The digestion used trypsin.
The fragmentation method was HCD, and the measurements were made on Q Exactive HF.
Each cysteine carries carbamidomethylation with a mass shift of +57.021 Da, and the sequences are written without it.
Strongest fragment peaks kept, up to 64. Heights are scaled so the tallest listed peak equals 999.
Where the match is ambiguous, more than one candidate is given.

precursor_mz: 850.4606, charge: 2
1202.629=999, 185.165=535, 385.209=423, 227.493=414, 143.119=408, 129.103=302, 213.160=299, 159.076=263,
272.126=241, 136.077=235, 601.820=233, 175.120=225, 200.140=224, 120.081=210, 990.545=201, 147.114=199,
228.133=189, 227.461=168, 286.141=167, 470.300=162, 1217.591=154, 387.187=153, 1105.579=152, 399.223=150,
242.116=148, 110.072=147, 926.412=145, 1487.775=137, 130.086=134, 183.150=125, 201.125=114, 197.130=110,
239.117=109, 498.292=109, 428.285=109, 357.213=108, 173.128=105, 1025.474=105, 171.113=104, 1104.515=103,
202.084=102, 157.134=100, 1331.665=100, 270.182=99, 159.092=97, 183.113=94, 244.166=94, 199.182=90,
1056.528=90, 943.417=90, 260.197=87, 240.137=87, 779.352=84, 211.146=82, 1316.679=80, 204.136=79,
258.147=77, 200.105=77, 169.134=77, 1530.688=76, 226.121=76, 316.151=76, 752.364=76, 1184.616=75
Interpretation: LVGDLPN[+0.9840]GTTATDLALK
Confidence in the match: almost certain, 99%
Close rivals: n/a
Precursor error: +1.6 ppm
Bonds covered: 8 of 16
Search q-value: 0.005
Neutral mass: 1698.907 Da
Residues the ladder does not order: L1-V2, G8-A15
Interpreted peaks:
  147.11 y1 +K
  260.20 y2 +L
  990.55 y10
  1105.58 y11 +N[+0.9840]
  1202.63 y12 +P
  601.82 y12++
  1487.78 y15 +GDL
  213.16 b2 +LV
  270.18 b3 +G
  385.21 b4 +D
  498.29 b5 +L
  129.10 y1-H2O
  130.09 y1-NH3
  1184.62 y12-H2O
  185.17 a2
  357.21 a4
  470.30 a5
  272.13 internal-VGD
  286.14 internal-GDL